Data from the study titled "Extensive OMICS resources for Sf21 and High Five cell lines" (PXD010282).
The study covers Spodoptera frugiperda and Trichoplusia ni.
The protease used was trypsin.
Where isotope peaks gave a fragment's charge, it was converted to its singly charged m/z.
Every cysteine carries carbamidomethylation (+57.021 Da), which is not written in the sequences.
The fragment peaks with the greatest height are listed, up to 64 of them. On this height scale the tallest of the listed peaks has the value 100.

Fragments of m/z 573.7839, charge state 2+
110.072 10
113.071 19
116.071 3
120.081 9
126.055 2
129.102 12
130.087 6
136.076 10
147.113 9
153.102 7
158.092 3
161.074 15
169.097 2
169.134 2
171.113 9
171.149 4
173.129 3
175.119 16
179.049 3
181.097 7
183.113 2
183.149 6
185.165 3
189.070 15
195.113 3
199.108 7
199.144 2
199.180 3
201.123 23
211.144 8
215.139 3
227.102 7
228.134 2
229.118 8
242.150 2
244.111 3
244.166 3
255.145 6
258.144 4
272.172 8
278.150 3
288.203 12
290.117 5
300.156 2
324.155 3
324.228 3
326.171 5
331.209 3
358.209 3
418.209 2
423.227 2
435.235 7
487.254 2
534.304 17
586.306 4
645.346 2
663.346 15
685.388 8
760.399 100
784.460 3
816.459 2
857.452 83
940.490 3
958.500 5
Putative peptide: GMTPPEVYPR
Match confidence: confident, 99%
Chemical formula: C51H79N13O15S | Monoisotopic mass: 1145.5539 Da | Error: -0.6 ppm | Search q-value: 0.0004 | Protein: MICOS complex subunit MIC60 (LOC118270324, A0A9R0D698) | Taxon: Spodoptera frugiperda | Measured neutral mass: 1145.553 Da
Fragment assignments: 136.076: imm(Y), 158.092: y1-NH3, 161.074: a2, 171.113: internal-TP-CO, 175.119: y1, 181.097: internal-TP-H2O, 189.070: b2, 195.113: internal-PP, 199.108: internal-TP, 201.123: internal-EV-CO, 227.102: internal-PE, 229.118: internal-EV, 255.145: y2-NH3, 272.172: y2, 290.117: b3, 324.155: internal-PPE, 326.171: internal-PEV, 418.209: y3-NH3, 423.227: internal-PPEV, 435.235: y3, 534.304: y4, 663.346: y5, 760.399: y6, 857.452: y7, 940.490: y8-H2O, 958.500: y8